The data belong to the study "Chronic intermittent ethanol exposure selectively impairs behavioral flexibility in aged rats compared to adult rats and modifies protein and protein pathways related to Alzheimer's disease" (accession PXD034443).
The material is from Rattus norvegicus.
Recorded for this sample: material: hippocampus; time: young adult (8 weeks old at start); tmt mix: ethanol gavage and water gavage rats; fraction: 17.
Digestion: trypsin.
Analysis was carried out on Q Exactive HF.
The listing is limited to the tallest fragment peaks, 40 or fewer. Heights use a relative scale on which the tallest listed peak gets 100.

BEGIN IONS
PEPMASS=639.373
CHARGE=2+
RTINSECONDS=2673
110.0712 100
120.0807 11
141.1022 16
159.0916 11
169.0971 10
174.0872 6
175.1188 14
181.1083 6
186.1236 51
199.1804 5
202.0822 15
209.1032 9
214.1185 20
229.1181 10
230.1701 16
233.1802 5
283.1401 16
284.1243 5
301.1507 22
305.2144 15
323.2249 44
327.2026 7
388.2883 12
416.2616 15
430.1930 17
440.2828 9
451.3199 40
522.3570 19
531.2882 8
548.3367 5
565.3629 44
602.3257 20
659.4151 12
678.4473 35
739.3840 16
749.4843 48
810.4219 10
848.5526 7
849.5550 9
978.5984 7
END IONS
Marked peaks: {"a2": 174.0872, "b2": 202.0822, "b3-H2O": 283.1401, "b3-NH3": 284.1243, "b3": 301.1507, "whole tag": 305.2144, "b4": 430.1930, "y1": 451.3199, "y2-NH3": 548.3367, "y2": 565.3629, "y3": 678.4473, "y4": 749.4843, "y5": 848.5526}
Interpretation: NSVEVALNK[TMTpro]
How sure: 0.99
Runners-up: n/a
Chemical formula: C49[13C]7H97N13[15N]2O18
Monoisotopic mass: 1276.7312 Da
Bond coverage: 7 of 8
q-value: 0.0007
From protein: Tyrosine--tRNA ligase, cytoplasmic (Yars1, Q4KM49)
Organism: Rattus norvegicus
Neutral mass: 1276.731 Da
Order not fixed by the main ion series: N1-S2